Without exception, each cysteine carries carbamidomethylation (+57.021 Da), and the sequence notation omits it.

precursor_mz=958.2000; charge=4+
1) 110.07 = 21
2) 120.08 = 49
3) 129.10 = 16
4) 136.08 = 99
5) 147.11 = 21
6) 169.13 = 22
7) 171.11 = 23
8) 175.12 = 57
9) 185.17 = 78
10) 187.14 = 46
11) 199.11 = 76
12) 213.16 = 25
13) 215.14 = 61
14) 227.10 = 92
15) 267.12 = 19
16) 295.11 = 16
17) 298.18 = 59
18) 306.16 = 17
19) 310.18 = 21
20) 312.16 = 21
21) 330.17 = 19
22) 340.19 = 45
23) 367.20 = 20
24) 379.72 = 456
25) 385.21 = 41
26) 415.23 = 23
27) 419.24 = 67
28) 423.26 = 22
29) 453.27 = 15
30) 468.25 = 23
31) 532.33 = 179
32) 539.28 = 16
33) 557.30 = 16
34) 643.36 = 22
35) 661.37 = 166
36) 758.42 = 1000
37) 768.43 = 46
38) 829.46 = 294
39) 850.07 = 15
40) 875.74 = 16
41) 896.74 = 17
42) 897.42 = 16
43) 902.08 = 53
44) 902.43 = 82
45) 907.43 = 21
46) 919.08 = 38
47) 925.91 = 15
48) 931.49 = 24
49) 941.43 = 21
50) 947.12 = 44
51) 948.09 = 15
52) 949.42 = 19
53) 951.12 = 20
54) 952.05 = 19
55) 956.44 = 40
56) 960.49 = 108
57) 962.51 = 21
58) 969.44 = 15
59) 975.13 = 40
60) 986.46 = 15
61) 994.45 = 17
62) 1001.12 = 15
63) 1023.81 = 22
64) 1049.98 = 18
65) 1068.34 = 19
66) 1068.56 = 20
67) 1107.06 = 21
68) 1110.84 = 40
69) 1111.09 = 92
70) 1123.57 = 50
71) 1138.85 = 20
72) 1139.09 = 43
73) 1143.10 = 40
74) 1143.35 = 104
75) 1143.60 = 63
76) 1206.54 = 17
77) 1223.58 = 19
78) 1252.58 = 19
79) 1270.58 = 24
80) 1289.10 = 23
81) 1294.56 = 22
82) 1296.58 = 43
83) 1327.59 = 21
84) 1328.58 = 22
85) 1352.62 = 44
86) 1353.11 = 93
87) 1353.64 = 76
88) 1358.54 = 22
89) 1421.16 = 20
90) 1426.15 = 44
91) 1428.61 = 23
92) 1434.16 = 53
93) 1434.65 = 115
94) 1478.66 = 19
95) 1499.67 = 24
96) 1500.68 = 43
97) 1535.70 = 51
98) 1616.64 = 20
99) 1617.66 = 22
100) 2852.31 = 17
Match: TDFGLCKESIHDGTVTHTFCGTIEYMAPEILMR (probable)
Mods: only the fixed ones
Molecular formula: C166H257N43O53S4
Theoretical neutral mass: 3828.7620 Da
Bonds covered: 8 of 32
From protein: Ribosomal protein S6 kinase beta-1 (RPS6KB1, P23443)
Observed mass: 3828.771 Da
Order taken from the database: T1-E24, Y25-M26
Fragment assignments: Imm-H = 110.07, Imm-F = 120.08, Imm-Y = 136.08, GL internal = 171.11, y1 = 175.12, TI-CO internal = 187.14, PE-CO internal = 199.11, TI internal = 215.14, PE internal = 227.10, YM-CO internal = 267.12, YM internal = 295.11, y2 = 306.16, ESI-H2O internal = 312.16, ESI internal = 330.17, PEI internal = 340.19, y6²⁺ = 379.72, y7²⁺ = 415.23, y3 = 419.24, PEIL internal = 453.27, y4 = 532.33, y5-H2O = 643.36, y5 = 661.37, y6 = 758.42, y7 = 829.46, y15-NH3²⁺ = 907.43, b17-NH3²⁺ = 941.43, y9 = 1123.57, b11-H2O = 1270.58

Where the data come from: Sample: Homo sapiens. Fragment ions were generated by HCD.